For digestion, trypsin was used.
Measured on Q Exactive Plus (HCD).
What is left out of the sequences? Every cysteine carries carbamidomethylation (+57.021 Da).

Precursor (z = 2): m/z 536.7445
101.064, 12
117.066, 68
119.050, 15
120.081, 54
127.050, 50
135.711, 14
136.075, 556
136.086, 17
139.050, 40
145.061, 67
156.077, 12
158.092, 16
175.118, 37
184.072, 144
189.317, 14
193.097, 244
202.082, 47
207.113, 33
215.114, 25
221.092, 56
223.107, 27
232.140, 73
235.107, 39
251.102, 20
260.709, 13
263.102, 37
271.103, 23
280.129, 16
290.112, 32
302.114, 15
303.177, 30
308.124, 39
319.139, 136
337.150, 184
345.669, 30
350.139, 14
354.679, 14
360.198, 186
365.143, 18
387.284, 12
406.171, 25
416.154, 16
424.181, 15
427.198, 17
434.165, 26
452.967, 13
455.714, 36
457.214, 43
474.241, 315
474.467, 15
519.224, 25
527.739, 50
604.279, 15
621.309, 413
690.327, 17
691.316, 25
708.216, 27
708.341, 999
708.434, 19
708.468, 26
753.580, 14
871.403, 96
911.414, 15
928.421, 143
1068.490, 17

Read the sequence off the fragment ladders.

Precursor neutral mass is 1071.474 Da (m/z 536.7445, charge state 2+).

Starting from water plus a proton (19.018), the y series reads from the C-terminus:
y1 175.118: +156.100 = R
y2 232.140: +57.022 = G
y3 303.177: +71.037 = A
y4 360.198: +57.021 = G
y5 474.241: +114.043 = N
y6 621.309: +147.068 = F
y7 708.341: +87.032 = S
y8 871.403: +163.062 = Y
y9 928.421: +57.018 = G
Last y -> MH+ (whole peptide): 144.06 = a gap that fits G + S (order open)

b ladder (N-terminus first), start = proton (1.007):
b2 145.061: +144.054 = a gap that fits G + S (order open)
b3 202.082: +57.021 = G
b4 365.143: +163.061 = Y

Result: [144.054]GYSFNGAGR, incomplete where a mass is shown.

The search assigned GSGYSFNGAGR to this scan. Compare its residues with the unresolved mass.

144.054 Da is GS, whose residues add up to 144.053.
Calculated mass 1071.473 Da; observed 1071.474 Da.

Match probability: 99%
What each peak is: 117.066 a2, 120.081 imm F, 127.050 b2-H2O, 136.075 imm Y, 145.061 b2, 158.092 y1-NH3, 175.118 y1, 184.072 b3-H2O, 193.097 internal-GY-CO, 202.082 b3, 207.113 internal-SF-CO, 215.114 y2-NH3, 221.092 internal-GY, 223.107 internal-YS-CO, 232.140 y2, 235.107 internal-SF, 251.102 internal-YS, 290.112 internal-SGY-H2O, 303.177 y3, 308.124 internal-SGY, 319.139 internal-FNG, 337.150 a4, 345.669 y7-H2O 2+, 360.198 y4, 365.143 b4, 406.171 internal-SFNG, 427.198 y8-H2O 2+, 434.165 b5-H2O, 455.714 y9-H2O 2+, 457.214 y5-NH3, 474.241 y5, 527.739 parent-H2O 2+, 604.279 y6-NH3, 621.309 y6, 690.327 y7-H2O, 691.316 y7-NH3, 708.341 y7, 871.403 y8, 928.421 y9